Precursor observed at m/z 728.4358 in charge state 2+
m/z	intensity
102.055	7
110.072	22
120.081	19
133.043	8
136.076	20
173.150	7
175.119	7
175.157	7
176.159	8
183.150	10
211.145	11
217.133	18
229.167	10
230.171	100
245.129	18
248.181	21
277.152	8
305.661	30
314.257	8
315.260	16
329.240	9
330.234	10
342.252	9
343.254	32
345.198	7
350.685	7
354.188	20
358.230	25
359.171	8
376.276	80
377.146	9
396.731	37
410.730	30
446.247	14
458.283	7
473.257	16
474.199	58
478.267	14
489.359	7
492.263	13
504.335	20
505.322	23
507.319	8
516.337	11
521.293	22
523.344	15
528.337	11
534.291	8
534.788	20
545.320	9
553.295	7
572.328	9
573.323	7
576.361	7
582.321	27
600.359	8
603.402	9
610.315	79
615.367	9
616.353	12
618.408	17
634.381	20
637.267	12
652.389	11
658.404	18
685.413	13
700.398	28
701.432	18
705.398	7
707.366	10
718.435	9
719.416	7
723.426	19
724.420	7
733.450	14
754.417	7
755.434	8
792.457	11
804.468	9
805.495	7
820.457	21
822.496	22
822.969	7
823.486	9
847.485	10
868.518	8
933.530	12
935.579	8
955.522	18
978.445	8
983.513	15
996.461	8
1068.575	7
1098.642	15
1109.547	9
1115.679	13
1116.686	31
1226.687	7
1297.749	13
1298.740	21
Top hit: (tmt)-QYIVAEFK(tmt) (0.99)
Modified residues: a TMT 6/10/11-plex tag on the N-terminus and a TMT 6/10/11-plex tag on K8; Molecular formula: C64[13C]8H112N12[15N]2O17; Precursor error: +2.2 ppm; Explained intensity: 26%; Bonds covered: 7 of 7; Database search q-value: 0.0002; Neutral mass: 1454.857 Da
Fragment ions: intact tag = 230.171, y1 = 376.276, b1 = 358.230, b2 = 521.293, y5 = 822.496, immonium Y = 136.076, b3 = 634.381, y4 = 723.426, immonium F = 120.081, y2 = 523.344, y7 = 1098.642, b4 = 733.450, b6 = 933.530, y3 = 652.389, a1 = 330.234, y6 = 935.579, immonium E = 102.055

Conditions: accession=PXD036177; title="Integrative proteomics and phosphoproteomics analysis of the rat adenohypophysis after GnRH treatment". In terms of species, the sample is from Rattus norvegicus. Experimental condition: material: adenohypophysis; multiplexed conditions: negative control and GnRH (gonadorelin) treated. Protein cleavage by trypsin. Acquired on Q Exactive HF with HCD.